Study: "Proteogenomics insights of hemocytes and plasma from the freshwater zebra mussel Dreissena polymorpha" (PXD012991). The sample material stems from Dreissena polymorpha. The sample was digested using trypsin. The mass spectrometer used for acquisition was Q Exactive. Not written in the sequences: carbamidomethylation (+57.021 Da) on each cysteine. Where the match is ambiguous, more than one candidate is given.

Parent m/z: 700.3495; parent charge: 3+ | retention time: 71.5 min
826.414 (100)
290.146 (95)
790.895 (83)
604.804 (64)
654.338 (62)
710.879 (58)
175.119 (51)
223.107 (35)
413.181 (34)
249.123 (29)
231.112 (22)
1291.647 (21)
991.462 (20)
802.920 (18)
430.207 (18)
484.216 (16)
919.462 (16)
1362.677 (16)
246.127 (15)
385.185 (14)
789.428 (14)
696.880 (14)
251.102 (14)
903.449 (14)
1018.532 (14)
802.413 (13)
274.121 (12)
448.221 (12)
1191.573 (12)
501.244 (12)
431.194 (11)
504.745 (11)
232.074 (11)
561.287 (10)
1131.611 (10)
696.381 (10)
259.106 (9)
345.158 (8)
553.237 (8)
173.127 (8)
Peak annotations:
y1 +R: 175.12
y2 +D: 290.15
y8++: 504.75
y9++ +L: 561.29
y10++ +S: 604.80
y11++ +V: 654.34
y12++ +L: 710.88
y13++ +C: 790.90
y14++ +A: 826.41
b3 +EFK(+43.01): 448.22
y8-NH3: 991.46
y10-NH3: 1191.57
y15-NH3++: 903.45
b2-H2O: 259.11
b3-H2O: 430.21
b3-NH3: 431.19
b4-H2O: 501.24
a2: 249.12
internal AC: 232.07
internal CL-CO: 246.13
internal CL: 274.12
internal ACL: 345.16
Proposed sequence: EFK(+43.01)ACLVSLGYNIRDDR (confidence 90%)
Modified residues: carbamylation on K3
Formula: C90H143N27O29S
Mass error: +0.0 ppm
Cleavages seen: 9 of 16
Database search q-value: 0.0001
From protein: F-actin cross-linking protein (DPMN_090261, A0A9D4KXE1)
Organism: Dreissena polymorpha
Measured neutral mass: 2098.027 Da
Order not fixed by the main ion series: E1-K3, G10-D15